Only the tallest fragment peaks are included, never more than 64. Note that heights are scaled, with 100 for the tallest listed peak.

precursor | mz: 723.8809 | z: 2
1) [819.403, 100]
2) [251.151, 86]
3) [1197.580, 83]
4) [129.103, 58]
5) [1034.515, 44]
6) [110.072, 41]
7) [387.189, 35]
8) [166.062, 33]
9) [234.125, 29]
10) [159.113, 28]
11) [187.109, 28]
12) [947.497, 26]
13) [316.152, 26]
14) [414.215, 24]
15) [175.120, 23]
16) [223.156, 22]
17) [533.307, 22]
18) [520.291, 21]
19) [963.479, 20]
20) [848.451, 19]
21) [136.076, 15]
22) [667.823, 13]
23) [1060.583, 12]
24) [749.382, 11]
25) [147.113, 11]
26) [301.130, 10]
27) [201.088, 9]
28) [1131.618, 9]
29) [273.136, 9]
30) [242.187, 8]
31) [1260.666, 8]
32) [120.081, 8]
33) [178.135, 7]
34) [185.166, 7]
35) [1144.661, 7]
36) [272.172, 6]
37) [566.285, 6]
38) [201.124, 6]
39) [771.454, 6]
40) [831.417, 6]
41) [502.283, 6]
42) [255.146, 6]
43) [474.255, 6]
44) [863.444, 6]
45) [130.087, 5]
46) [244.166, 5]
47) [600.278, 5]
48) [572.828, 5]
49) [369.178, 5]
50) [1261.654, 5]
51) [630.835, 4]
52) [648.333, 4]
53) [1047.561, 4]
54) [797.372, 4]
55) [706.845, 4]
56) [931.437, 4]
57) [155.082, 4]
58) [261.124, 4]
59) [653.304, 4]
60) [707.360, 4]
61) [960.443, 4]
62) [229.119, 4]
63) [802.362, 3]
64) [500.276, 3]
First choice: SVEALKPSDTFPR
Probability correct: 99%
Modified residues: none; Calculated monoisotopic mass: 1445.7514 Da; Precursor error: -2.9 ppm; Share of listed intensity explained: 34%; Observed mass: 1445.747 Da; Peptide ends: one end was not made by the enzyme
Matched peaks: immonium F (120.08) | a2 (159.11) | y1 (175.12) | b2 (187.11) | y2-NH3 (255.15) | y2 (272.17) | b3 (316.15) | b4-H2O (369.18) | b4 (387.19) | y8++ (474.26) | b5 (500.28) | y4-H2O (502.28) | y4 (520.29) | y11++ (630.84) | y7 (819.40) | y8 (947.50) | y9 (1060.58) | y10 (1131.62) | y11 (1260.67)

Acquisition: Proteolysis was carried out with trypsin. How were the ions fragmented? By HCD.